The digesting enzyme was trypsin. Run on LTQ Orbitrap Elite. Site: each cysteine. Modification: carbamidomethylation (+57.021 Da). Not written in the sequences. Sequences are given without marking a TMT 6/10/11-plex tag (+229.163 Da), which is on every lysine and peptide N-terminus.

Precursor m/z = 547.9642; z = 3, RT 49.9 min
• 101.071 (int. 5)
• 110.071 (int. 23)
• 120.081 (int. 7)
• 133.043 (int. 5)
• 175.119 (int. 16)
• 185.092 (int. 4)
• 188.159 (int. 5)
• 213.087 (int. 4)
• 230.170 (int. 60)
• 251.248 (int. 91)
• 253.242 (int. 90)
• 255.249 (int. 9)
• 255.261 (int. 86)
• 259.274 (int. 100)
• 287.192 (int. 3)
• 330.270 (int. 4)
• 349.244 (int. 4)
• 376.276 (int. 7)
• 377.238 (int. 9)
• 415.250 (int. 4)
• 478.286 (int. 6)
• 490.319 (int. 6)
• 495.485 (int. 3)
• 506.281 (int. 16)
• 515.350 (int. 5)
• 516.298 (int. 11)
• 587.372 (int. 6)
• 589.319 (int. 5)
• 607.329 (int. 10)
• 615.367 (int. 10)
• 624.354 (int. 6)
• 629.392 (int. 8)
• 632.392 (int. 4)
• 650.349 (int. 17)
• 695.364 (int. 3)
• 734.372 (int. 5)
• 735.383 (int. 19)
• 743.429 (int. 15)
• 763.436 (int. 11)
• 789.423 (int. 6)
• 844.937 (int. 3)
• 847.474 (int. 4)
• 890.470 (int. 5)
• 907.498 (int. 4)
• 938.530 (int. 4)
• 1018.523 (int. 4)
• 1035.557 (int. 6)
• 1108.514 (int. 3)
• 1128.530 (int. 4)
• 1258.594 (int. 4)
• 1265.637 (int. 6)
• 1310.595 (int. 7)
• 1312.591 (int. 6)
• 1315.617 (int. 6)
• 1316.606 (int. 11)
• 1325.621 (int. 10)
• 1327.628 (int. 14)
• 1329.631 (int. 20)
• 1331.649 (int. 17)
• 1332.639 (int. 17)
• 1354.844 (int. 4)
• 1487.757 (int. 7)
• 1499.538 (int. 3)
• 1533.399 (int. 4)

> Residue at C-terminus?
It is arginine (R).

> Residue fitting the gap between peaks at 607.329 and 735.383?
Peak-to-peak difference 128.054; matches glutamine (Q), residue mass 128.059.

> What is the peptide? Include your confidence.
* FETQTCNKR (0.99)

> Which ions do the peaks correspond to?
{"imm. Q": 101.071, "imm. F": 120.081, "imm. C(cam)": 133.043, "y1+": 175.119, "intact tag": 230.170, "a1+": 349.244, "b1+": 377.238, "a2+": 478.286, "b2+": 506.281, "y2-NH3+": 515.350, "b3-H2O+": 589.319, "b3+": 607.329, "y3-NH3+": 629.392, "b4+": 735.383, "y4-NH3+": 789.423, "y5-NH3+": 890.470, "y5+": 907.498, "y6-NH3+": 1018.523, "y6+": 1035.557, "y8+": 1265.637}

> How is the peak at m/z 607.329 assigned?
The ion b3+ gives the peak at m/z 607.329; it corresponds to the first 3 residues (FET), charge 1+.

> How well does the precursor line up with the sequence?
We calculate m/z 547.9643, so the error is -0.2 ppm.